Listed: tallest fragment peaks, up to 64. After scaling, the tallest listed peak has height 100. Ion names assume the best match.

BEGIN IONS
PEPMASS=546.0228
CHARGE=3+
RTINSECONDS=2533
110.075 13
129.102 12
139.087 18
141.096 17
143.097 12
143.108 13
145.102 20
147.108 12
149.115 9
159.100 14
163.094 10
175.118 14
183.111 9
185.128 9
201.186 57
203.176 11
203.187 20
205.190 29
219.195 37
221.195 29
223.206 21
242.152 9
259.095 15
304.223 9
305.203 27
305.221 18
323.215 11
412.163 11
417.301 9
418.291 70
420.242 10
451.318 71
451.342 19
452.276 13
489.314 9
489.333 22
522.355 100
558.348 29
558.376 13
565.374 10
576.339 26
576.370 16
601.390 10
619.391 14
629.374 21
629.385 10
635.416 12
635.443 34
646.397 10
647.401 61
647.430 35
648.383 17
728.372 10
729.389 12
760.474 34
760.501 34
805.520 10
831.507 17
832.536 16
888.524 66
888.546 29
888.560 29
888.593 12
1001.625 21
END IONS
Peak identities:
y1 +K(itraq8): 451.318
y2 +A: 522.355
y3 +I: 635.443
b1 +(itraq8)-L: 418.291
b2 +A: 489.333
b3 +S: 576.370
b4 +A: 647.401
b5 +L: 760.474
b7 +AG: 888.546
b8 +L: 1001.625
y9-H2O++: 565.374
b3-H2O: 558.348
b4-H2O: 629.385
internal-LAG: 242.152
ID: (itraq8)-LASALAGLIAK(itraq8), 0.99
Mods: an iTRAQ 8-plex tag on the N-terminus and an iTRAQ 8-plex tag on K11; Elemental formula: C61[13C]14H134N18[15N]2O19; Calculated monoisotopic mass: 1635.0545 Da; Error: -4.8 ppm; Explained intensity: 36%; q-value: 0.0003; Source protein: Dystonin (DST, A0ABI7WZP0); Location: 7200-7210; Order not shown by the fragments: A6-G7

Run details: Species of origin: Felis catus. Conditions of this sample: time: 7 days post-infection. Proteolysis was carried out with trypsin. The instrument used was TripleTOF 5600.